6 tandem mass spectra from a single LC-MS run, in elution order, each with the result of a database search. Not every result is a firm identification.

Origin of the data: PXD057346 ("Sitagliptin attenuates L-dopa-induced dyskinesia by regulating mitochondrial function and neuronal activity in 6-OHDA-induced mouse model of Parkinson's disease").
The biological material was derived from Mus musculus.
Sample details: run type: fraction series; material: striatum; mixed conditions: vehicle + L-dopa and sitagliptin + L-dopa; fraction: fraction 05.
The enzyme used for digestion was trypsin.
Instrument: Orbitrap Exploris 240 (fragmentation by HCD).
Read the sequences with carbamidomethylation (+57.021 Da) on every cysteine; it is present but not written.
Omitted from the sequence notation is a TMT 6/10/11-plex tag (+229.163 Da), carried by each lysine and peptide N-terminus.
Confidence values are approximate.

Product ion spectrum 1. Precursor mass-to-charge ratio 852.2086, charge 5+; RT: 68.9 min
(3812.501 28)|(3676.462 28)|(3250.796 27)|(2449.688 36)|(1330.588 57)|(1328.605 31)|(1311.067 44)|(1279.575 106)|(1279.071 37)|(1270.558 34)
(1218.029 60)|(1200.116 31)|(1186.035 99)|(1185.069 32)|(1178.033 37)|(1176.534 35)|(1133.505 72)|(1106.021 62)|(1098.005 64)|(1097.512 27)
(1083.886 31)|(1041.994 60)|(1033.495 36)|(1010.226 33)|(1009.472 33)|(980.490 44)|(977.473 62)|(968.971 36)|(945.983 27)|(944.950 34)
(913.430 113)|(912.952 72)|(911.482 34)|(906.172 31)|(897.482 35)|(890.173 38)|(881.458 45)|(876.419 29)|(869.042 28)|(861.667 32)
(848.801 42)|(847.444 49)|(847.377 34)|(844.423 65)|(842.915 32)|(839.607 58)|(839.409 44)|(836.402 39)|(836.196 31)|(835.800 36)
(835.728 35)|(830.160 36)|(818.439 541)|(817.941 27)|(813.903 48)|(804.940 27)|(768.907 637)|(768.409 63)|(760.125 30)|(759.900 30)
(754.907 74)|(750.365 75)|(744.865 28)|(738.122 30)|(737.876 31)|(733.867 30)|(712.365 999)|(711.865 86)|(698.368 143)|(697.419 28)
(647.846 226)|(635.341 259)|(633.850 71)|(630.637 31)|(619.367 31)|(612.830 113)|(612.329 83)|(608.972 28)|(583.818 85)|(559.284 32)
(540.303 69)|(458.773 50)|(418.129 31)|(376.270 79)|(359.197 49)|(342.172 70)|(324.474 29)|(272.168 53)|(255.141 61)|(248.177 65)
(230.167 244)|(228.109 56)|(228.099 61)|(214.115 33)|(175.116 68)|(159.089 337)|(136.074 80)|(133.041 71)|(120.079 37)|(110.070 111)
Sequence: EAEKYSGAELVWCQEEHKNM[Oxidation]GYYDYISPR picked at isotope +1
Posterior probability: 99%
Bond coverage: 20 of 28
Annotated peaks: y1 175.116, y2 272.168, y3 359.197, y5 635.341, y6 750.365, y7 913.430, y9 1133.505, y12(2+) 876.419, y13(2+) 944.950, y14(2+) 1009.472, y17(2+) 1218.029, y18(2+) 1311.067, b3 559.284, b4(2+) 458.773, b5(2+) 540.303, b6(2+) 583.818, b7(2+) 612.329, b8(2+) 647.846, b9(2+) 712.365, b10(2+) 768.907, b11(2+) 818.439, b12(2+) 911.482, b17(3+) 835.728, y2-17 255.141, y3-17 342.172, y11-64 1330.588, y12-64(2+) 844.423, y13-64(2+) 912.952, y14-64(2+) 977.473, y17-64(2+) 1186.035, y18-64(2+) 1279.071, b10-18(2+) 759.900, imm(H) 110.070, imm(C(cam)) 133.041, imm(Y) 136.074, imm(W) 159.089, intact tag 230.167, b7(2+)+i 612.830, y18-64(2+)+i 1279.575

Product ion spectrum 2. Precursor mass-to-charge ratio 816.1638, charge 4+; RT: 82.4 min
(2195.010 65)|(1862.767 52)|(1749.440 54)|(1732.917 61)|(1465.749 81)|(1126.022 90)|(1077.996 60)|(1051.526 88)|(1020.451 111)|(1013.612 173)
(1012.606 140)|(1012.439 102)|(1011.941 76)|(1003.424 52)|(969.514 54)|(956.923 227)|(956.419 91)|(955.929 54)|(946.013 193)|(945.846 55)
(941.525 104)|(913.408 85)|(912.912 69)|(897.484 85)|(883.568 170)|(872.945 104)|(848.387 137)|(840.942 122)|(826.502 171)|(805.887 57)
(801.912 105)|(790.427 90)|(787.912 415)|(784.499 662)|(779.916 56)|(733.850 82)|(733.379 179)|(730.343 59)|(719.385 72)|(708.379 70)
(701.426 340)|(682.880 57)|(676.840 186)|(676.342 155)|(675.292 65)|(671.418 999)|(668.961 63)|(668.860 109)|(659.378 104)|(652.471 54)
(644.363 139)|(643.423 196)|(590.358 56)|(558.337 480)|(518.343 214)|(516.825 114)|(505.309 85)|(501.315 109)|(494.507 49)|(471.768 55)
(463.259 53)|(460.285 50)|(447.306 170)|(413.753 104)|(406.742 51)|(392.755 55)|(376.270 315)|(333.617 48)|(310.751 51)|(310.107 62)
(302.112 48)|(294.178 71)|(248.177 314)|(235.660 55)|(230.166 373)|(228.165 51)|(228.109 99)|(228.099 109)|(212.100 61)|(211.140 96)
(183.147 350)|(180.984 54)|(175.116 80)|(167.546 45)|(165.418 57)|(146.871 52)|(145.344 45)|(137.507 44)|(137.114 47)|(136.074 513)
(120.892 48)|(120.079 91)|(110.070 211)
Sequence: TVAGIIVEPIQSEGGDN[Deamidated]HASDDFFRK
Posterior probability: 95%
Bond coverage: 15 of 25
Annotated peaks: y1 376.270, y4 826.502, y4(2+) 413.753, y5 941.525, y9(2+) 676.342, y10(2+) 733.850, y13(2+) 848.387, y14(2+) 912.912, y15(2+) 956.419, y16(2+) 1020.451, b3 501.315, b4 558.337, b5 671.418, b6 784.499, b7 883.568, b8 1012.606, y16-17(2+) 1011.941, b19-17(2+) 1051.526, a5 643.423, imm(H) 110.070, imm(F) 120.079, intact tag 230.166, y9(2+)+i 676.840, y14(2+)+i 913.408, y16-17(2+)+i 1012.439, b8+i 1013.612

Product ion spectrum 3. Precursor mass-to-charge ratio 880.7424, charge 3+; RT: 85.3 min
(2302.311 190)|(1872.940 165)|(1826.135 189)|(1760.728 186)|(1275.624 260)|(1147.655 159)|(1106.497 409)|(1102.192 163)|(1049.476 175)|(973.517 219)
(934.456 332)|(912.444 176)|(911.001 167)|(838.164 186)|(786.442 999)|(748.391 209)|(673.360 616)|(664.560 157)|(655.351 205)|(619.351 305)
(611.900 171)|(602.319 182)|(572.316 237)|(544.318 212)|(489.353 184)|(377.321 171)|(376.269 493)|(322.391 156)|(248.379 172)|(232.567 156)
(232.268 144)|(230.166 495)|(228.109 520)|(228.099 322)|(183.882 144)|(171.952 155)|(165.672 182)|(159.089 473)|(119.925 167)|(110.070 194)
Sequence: DNLTLWTSDMQGDGEEQN[Deamidated]K
Posterior probability: 95%
Bond coverage: 10 of 18
Annotated peaks: y1 376.269, y3 619.351, y4 748.391, y6 934.456, y7 1049.476, y8 1106.497, b3 572.316, b4 673.360, b5 786.442, b9 1275.624, y3-17 602.319, b4-18 655.351, a3 544.318, imm(W) 159.089, intact tag 230.166

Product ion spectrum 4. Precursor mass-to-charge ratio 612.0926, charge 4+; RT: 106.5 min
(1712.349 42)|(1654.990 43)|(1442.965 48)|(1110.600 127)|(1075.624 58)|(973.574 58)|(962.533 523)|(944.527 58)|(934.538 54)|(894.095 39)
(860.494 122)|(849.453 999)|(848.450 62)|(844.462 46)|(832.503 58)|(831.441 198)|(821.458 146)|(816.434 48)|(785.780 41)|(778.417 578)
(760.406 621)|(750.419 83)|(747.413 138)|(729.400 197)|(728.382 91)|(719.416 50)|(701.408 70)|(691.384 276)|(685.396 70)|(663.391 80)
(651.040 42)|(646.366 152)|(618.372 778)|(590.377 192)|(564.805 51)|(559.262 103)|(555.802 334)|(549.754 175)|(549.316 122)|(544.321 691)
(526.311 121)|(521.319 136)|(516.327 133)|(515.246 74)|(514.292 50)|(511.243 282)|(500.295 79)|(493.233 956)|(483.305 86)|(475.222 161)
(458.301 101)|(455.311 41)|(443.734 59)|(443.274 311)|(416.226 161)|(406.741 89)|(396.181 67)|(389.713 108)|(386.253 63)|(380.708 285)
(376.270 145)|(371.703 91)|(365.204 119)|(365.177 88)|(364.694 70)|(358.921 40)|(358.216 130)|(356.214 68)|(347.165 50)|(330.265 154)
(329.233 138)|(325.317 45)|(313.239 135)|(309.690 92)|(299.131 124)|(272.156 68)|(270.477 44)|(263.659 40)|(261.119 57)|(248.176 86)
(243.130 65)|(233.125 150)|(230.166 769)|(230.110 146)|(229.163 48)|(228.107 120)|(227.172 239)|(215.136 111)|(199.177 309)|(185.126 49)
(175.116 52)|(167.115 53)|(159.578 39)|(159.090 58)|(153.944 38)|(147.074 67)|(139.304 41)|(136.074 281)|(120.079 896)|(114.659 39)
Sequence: VNTFSALLLEPYKPPST[Dehydrated]Q
Posterior probability: 75%
Other candidates: VNTFSALLLEPYKPPS[Dehydrated]TQ (15%)
Localization is not certain.
Annotated peaks (top candidate): y1 147.074, y2 230.110, y5 511.243, y8(2+) 564.805, b1 329.233, b2 443.274, b3 544.321, b4 691.384, b5 778.417, b6 849.453, b7 962.533, b8 1075.624, y3-18 299.131, y4-18 396.181, y5-18 493.233, y8-18 1110.600, y8-18(2+) 555.802, b3-18 526.311, b5-18 760.406, b6-18 831.441, b7-18 944.527, a3 516.327, a4 663.391, a5 750.419, a6 821.458, a7 934.538, internal AL 185.126, internal LL-28 199.177, internal LE-28 215.136, internal LL 227.172, internal PY-28 233.125, internal LE 243.130, internal PY 261.119, internal SAL 272.156, internal LLE 356.214, internal PPST[Dehydrated] 365.177, internal KP 455.311, internal YK 521.319, internal PYK 618.372, internal EPYK 747.413, imm(F) 120.079, imm(Y) 136.074, intact tag 230.166

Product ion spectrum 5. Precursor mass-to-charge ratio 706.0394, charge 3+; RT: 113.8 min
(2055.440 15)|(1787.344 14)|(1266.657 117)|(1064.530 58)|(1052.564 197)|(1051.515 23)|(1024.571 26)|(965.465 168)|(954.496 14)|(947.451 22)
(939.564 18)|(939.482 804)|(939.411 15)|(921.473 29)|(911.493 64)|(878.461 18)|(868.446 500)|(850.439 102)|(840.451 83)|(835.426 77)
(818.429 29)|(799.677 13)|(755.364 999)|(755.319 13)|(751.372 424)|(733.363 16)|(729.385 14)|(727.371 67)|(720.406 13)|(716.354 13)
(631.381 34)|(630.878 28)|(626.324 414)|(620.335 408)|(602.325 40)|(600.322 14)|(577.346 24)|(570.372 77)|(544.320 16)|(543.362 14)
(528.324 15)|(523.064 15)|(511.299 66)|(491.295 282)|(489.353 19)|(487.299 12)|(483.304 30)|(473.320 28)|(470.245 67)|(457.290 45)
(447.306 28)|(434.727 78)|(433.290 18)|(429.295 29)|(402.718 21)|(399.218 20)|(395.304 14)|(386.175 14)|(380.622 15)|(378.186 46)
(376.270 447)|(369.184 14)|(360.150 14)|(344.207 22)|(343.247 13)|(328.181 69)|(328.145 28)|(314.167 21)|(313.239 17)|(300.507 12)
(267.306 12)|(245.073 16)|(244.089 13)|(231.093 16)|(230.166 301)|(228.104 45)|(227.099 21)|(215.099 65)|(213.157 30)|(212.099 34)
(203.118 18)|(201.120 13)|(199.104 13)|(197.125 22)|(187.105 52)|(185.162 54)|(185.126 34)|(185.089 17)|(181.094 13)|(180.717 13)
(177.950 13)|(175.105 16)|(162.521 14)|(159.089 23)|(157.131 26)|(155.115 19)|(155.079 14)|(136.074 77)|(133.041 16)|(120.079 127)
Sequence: D[Dehydrated]LADELALVDVMEDK
Posterior probability: 85%
Bond coverage: 12 of 14
Annotated peaks: y1 376.270, y2 491.295, y3 620.335, y4 751.372, y5 850.439, y6 965.465, y7 1064.530, b3 511.299, b4 626.324, b5 755.364, b6 868.446, b7 939.482, b8 1052.564, b10 1266.657, y3-18 602.325, y4-18 733.363, y6-18 947.451, b7-18 921.473, a3 483.304, a5 727.371, a6 840.451, a7 911.493, a8 1024.571, internal LA-28 157.131, internal LA 185.126, internal LV-28 185.162, internal VD-28 187.105, internal LV 213.157, internal VD 215.099, internal DE 245.073, internal ELA 314.167, internal LVD 328.181, internal VME 360.150, internal ALVD 399.218, intact tag 230.166

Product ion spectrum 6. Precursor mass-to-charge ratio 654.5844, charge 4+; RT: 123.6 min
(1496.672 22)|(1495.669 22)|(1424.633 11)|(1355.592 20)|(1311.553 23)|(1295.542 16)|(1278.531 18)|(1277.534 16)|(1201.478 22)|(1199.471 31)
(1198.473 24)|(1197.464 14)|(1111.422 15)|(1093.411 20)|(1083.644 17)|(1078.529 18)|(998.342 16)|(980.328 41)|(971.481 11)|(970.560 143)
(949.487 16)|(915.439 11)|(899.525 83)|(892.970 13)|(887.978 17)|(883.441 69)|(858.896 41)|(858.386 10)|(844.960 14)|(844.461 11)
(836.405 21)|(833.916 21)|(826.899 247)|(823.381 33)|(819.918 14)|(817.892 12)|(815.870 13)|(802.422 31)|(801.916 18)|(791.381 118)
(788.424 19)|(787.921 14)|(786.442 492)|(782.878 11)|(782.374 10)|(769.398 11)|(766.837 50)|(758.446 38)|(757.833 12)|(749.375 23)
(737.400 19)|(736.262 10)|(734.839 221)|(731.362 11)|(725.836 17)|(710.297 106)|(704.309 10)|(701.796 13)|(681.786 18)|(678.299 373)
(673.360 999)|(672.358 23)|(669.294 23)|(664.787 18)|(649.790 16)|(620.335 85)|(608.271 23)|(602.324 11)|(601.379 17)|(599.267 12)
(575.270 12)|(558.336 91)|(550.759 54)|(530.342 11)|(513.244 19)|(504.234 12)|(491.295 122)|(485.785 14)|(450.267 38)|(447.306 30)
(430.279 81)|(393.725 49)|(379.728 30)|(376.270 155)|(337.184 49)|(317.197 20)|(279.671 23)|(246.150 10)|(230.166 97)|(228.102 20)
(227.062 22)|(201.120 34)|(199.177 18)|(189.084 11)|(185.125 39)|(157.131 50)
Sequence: SLQDIIAILGM[Oxidation]DELSEEDK with a sodium ion in place of a proton (+21.982 Da) (unlocalised)
Posterior probability: 90%
Annotated peaks: y1 376.270, y2 491.295, y2(2+) 246.150, y3 620.335, y4 749.375, y5 836.405, y6 949.487, y7 1078.529, y8(2+) 608.271, y9(2+) 681.786, y10(2+) 710.297, y11(2+) 766.837, y12(2+) 823.381, y13(2+) 858.896, y14(2+) 915.439, b1 317.197, b2 430.279, b3 558.336, b4 673.360, b5 786.442, b6 899.525, b7 970.560, b8 1083.644, y3-18 602.324, y4-18 731.362, y8-18(2+) 599.267, y9-64(2+) 649.790, y10-64 1355.592, y10-64(2+) 678.299, y11-64(2+) 734.839, y11-18(2+) 757.833, y12-64(2+) 791.381, y13-64(2+) 826.899, y14-64(2+) 883.441, a3 530.342, a5 758.446, internal IA-28 157.131, internal IA 185.125, internal LS 201.120, intact tag 230.166